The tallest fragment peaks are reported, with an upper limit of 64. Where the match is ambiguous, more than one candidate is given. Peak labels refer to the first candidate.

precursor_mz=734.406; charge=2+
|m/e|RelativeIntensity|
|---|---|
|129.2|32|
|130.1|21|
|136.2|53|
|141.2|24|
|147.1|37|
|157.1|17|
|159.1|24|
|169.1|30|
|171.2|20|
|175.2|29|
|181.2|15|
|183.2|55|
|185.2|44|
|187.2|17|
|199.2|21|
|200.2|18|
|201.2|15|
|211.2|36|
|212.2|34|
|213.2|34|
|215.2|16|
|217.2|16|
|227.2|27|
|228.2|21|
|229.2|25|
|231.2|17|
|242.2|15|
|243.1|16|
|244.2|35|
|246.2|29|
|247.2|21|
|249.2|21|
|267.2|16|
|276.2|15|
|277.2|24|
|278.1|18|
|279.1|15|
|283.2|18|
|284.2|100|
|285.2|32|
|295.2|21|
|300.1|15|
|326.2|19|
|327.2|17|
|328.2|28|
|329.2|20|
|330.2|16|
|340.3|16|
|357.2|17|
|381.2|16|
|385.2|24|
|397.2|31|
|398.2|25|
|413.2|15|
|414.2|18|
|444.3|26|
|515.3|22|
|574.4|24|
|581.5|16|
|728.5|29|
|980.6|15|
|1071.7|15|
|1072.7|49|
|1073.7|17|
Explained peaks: 147.1 (y1 +K); 246.2 (y2 +V); 574.4 (y6); 444.3 (y9++ +EAI); 1071.7 (y11 +PS); 211.2 (b2 +LP); 397.2 (b4 +AD); 581.5 (b6 +PS); 129.2 (y1-H2O); 229.2 (y2-NH3); 183.2 (a2)
Possible sequences:
* LPADPSEAIGTAVVK (probable, 90%)
Formula: C65H110N16O22 | Calculated mass: 1466.7981 Da | Intensity explained: 20% | Cleavages seen: 6 of 14 | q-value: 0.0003 | Protein: Cytoplasmic protein NCK1 isoform X1 (551892, A0A7M7GWK4) | Organism: Apis mellifera | Neutral mass: 1466.797 Da

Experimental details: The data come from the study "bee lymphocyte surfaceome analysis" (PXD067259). Derived from Apis mellifera. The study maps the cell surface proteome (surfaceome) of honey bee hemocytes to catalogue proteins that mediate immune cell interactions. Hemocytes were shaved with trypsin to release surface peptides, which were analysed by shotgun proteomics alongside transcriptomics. Sample details: material: hemocytes; extract: cell-surface tryptic shaving peptides. Digestion: trypsin. The instrument was Orbitrap Exploris 240, and the fragmentation method was HCD. The fragment scans are low resolution (about ±0.5 m/z).